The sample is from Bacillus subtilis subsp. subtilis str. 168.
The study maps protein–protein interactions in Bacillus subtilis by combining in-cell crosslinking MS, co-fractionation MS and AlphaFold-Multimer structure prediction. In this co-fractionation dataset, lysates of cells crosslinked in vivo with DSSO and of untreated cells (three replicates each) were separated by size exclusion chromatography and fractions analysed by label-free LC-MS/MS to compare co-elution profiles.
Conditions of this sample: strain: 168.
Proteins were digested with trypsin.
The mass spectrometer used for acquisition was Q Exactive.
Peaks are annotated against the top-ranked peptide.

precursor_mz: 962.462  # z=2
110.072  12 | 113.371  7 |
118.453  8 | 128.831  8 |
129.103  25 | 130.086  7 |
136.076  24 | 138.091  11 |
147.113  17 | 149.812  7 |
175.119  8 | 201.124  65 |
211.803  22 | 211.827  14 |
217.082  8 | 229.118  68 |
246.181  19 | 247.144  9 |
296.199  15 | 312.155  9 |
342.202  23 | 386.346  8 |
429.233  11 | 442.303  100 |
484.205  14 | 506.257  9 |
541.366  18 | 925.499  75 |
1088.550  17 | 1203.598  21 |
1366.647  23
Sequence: unassigned
Precursor neutral mass: 1922.909 Da